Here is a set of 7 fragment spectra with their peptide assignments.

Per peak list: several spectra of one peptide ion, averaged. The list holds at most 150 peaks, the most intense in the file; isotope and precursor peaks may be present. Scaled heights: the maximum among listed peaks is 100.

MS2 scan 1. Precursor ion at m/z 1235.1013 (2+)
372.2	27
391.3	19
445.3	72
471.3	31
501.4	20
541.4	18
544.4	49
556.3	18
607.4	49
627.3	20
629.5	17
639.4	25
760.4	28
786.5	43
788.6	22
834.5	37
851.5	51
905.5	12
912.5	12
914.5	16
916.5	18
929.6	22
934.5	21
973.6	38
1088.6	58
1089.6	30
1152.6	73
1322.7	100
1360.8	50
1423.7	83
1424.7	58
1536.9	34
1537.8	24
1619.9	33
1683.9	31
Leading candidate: VSEVELEFLTGIDSVEDDVVM[Oxidation]K
Probability correct: 90%
Intensity explained: 56%; Stretches of unproven order: V1-E5, L6-E7, G11-I12, D13-V15, E16-D17, D18-K22
Interpreted peaks: 544.4: b(5); 607.4: y(5); 629.5: a(6); 639.4: b(6)-H2O; 786.5: b(7); 834.5: y(7)-NH3; 851.5: y(7); 905.5: a(8); 916.5: b(8)-NH3; 1152.6: y(10); 1322.7: y(12); 1423.7: y(13); 1424.7: y(13) isotope; 1536.9: y(14); 1537.8: y(14) isotope; 1683.9: y(15)

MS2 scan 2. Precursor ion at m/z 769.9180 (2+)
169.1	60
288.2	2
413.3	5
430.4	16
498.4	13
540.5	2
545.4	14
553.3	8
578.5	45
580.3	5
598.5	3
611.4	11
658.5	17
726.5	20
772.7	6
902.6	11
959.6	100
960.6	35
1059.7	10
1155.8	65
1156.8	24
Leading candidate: YGYPVGMLLDVLAK
Probability correct: 90%
Intensity explained: 71%; Stretches of unproven order: Y1-Y3, P4-V5, M7-L8, V11-K14
Interpreted peaks: 413.3: y(4)-NH3; 430.4: y(4); 545.4: y(5); 578.5: y(11)++; 580.3: b(5); 658.5: y(6); 902.6: y(8); 959.6: y(9); 960.6: y(9) isotope; 1155.8: y(11); 1156.8: y(11) isotope

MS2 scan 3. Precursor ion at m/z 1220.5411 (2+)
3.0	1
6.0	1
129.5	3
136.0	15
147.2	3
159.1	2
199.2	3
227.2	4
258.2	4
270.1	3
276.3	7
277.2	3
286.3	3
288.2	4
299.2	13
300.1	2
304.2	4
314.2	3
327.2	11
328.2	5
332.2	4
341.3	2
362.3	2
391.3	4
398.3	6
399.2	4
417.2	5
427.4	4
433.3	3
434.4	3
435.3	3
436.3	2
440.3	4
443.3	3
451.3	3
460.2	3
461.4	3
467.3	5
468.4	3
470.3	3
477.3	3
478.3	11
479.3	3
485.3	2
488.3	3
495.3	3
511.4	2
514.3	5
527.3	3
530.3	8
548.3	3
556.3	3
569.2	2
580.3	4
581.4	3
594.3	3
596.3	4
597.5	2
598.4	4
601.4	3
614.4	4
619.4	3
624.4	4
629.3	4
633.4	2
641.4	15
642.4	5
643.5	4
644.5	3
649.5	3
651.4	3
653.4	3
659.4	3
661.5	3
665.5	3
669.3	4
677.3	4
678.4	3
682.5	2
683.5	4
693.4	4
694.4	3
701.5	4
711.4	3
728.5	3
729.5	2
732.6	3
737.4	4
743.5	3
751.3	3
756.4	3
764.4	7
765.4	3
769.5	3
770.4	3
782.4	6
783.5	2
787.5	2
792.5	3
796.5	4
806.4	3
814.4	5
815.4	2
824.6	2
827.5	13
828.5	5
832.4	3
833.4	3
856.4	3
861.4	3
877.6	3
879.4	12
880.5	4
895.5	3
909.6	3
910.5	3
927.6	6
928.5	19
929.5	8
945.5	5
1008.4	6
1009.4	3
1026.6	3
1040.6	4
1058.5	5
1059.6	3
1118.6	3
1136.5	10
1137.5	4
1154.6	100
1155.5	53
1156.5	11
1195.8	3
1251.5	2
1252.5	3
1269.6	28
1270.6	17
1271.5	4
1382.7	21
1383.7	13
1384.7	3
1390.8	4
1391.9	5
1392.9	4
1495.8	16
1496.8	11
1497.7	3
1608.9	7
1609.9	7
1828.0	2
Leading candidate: YYASESMLLLDPETGEYSDEK
Probability correct: 99%
Intensity explained: 53%; Stretches of unproven order: P12-E13
Interpreted peaks: 147.2: y(1); 258.2: y(2)-H2O; 276.3: y(2); 299.2: a(2); 327.2: b(2); 391.3: y(3); 398.3: b(3); 467.3: b(4)-H2O; 478.3: y(4); 479.3: y(4) isotope; 485.3: b(4); 596.3: b(5)-H2O; 614.4: b(5); 641.4: y(5); 642.4: y(5) isotope; 701.5: b(6); 770.4: y(6); 814.4: b(7)-H2O; 827.5: y(7); 828.5: y(7) isotope; 832.4: b(7); 927.6: b(8)-H2O; 928.5: y(8); 929.5: y(8) isotope; 945.5: b(8); 1058.5: b(9); 1059.6: b(9) isotope; 1136.5: y(10)-H2O; 1154.6: y(10); 1155.5: y(10) isotope; 1252.5: y(11)-NH3; 1269.6: y(11); 1270.6: y(11) isotope; 1382.7: y(12); 1495.8: y(13); 1496.8: y(13) isotope; 1608.9: y(14); 1609.9: y(14) isotope

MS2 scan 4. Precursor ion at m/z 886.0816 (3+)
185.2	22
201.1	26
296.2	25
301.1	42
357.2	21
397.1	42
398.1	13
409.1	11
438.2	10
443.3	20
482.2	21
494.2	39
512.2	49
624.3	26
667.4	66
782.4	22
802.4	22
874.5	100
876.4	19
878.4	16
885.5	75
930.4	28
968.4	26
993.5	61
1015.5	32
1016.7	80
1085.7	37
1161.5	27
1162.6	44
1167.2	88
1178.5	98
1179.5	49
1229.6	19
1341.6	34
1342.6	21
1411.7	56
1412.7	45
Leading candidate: WHYHWASPLHYANTPQVC[Carbamidomethyl]NFK
Probability correct: 90%
Intensity explained: 43%; Stretches of unproven order: W1-H2, W5-S7, P8-H10, Y11-N13, T14-Q16, V17-K21
Interpreted peaks: 296.2: a(2); 624.3: b(4); 667.4: y(5); 782.4: a(5); 968.4: b(7); 993.5: y(8); 1016.7: y(17)++; 1085.7: y(18)++; 1161.5: y(10)-NH3 or b(9)-NH3; 1167.2: y(19)++; 1178.5: b(9) or y(10); 1341.6: y(11); 1342.6: y(11) isotope

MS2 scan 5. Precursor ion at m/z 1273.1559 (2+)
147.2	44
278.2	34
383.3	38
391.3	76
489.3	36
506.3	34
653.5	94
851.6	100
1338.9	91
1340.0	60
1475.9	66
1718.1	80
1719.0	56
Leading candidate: VQGITSEIGNAHQLFVVVFDTDR
Probability correct: 90%
Intensity explained: 86%; Stretches of unproven order: V1-I8, G9-A11, Q13-V16, T21-R23
Interpreted peaks: 391.3: y(3); 489.3: y(4)-NH3; 506.3: y(4); 653.5: y(5); 851.6: y(7); 1338.9: y(11); 1340.0: y(11) isotope; 1475.9: y(12); 1718.1: y(15); 1719.0: y(15) isotope

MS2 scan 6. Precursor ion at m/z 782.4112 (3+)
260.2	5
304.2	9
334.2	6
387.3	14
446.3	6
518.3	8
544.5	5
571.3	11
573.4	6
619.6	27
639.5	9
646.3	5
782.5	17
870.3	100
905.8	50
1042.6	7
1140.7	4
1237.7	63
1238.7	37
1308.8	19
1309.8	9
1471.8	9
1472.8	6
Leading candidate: YGTTIAPGLYAPVHQHFFVAR
Probability correct: 90%
Intensity explained: 81%; Stretches of unproven order: Y1-I5, P7-L9, V13-H16, F17-R21
Interpreted peaks: 304.2: b(3)-H2O; 518.3: b(5)-H2O; 619.6: y(10)++; 639.5: y(5); 870.3: y(15)++; 905.8: y(16)++; 1140.7: y(9); 1237.7: y(10); 1238.7: y(10) isotope; 1308.8: y(11); 1309.8: y(11) isotope; 1471.8: y(12); 1472.8: y(12) isotope

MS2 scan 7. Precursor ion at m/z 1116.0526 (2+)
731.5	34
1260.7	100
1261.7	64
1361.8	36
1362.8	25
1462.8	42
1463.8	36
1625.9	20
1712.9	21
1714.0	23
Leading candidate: YNAGLSYTTPDFVAAATLNNK
Probability correct: 90%
Intensity explained: 100%; Stretches of unproven order: Y1-L5, P10-A14, A15-K21
Interpreted peaks: 731.5: y(7); 1260.7: y(12); 1261.7: y(12) isotope; 1361.8: y(13); 1362.8: y(13) isotope; 1462.8: y(14); 1463.8: y(14) isotope; 1625.9: y(15); 1712.9: y(16); 1714.0: y(16) isotope

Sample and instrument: The sample was prepared from Zea mays. Ion dissociation was performed by HCD. MS2 resolution: low (0.5 m/z tolerance).